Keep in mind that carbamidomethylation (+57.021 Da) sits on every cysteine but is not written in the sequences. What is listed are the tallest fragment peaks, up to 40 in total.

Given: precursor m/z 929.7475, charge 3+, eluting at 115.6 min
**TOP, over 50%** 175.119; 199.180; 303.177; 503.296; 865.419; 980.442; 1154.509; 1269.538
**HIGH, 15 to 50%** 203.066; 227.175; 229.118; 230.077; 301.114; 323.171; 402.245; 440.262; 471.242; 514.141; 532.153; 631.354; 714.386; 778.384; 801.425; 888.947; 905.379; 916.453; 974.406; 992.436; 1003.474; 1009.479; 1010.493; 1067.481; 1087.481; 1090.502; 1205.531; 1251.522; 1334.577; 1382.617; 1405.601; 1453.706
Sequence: LLEDGDDFSLNDALDSSN(+0.98)SM(+15.99)QTVQR
Chance of being right: 0.99
Chemical formula: C113H179N31O49S; Calculated mass: 2786.2189 Da; Mass error: +0.6 ppm; Share of listed intensity explained: 84%; Backbone bonds with an ion: 17 of 24; Protein: Keratin, type I cytoskeletal 18 (Krt18, Q5BJY9); Position in protein: 376-400; Taxon: Rattus norvegicus; Observed mass: 2786.221 Da; Order not fixed by the main ion series: E3-D4, G5-F8, L10-D12
Labelled peaks:
y1: 175.119
a2: 199.180
internal-DS: 203.066
b2: 227.175
internal-LD: 229.118
internal-ND: 230.077
internal-NDA: 301.114
y2: 303.177
y3: 402.245
b4: 471.242
y4: 503.296
y5: 631.354
y6-CH4SO: 714.386
y6: 778.384
y7-CH4SO: 801.425
y7: 865.419
b8: 905.379
y8-CH4SO: 916.453
b9-H2O: 974.406
y8: 980.442
b9: 992.436
y9-CH4SO: 1003.474
y9: 1067.481
b10-H2O: 1087.481
y10: 1154.509
y11-CH4SO: 1205.531
y11-H2O: 1251.522
y11: 1269.538
b12: 1334.577
y12: 1382.617
b13: 1405.601

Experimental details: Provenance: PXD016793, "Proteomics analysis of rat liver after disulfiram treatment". This sample is of Rattus norvegicus origin. Sample conditions: strain: Sprague-Dawley; material: liver; treatment: none (standard diet alone); dose: 0 mg/kg body weight; medium: standard diet; time: 12 weeks. The sample was digested using trypsin. Mass spectrometer Q Exactive, fragmentation HCD.